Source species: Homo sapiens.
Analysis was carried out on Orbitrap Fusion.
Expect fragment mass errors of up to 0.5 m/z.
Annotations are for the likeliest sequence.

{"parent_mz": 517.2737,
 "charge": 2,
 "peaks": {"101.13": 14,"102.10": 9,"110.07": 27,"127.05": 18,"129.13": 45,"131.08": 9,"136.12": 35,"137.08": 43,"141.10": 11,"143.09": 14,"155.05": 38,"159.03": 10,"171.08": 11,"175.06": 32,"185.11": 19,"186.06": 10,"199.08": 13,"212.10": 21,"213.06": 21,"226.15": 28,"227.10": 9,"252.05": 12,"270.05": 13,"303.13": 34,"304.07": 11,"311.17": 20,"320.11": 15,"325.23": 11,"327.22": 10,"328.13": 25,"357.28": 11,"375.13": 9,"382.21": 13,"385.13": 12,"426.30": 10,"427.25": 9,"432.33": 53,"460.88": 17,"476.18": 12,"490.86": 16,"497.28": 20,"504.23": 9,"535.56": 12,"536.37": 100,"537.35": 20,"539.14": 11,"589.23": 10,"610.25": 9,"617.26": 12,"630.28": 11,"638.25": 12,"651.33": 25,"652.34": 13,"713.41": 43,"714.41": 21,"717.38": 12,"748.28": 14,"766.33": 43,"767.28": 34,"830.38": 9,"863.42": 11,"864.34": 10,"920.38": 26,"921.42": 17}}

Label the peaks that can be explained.
155.05  y(1)+
226.15  y(2)+
325.23  y(3)+
536.37  y(5)+
651.33  y(6)+
766.33  y(7)+
863.42  y(8)+
432.33  y(8)++
920.38  y(9)+
460.88  y(9)++
171.08  b(2)+
137.08  y(1)-H2O+
143.09  a(2)+
537.35  y(5)+ isotope
652.34  y(6)+ isotope
921.42  y(9)+ isotope

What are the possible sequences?
LGPDDPNVAK[Label:13C(6)15N(2)]
Conf.: confident
Close rivals: -

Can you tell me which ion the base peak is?
The identity of the m/z 536.37 peak is y(5)+: the last 5 residues (PNVAK), charge 1+.

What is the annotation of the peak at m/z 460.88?
Peak at m/z 460.88, assigned y(9)++: the last 9 residues (GPDDPNVAK), charge 2+.

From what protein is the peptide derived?
Kinesin light chain 1 (KLC1, Q07866), residues 373 to 382; number of other genes with the same peptide: 1.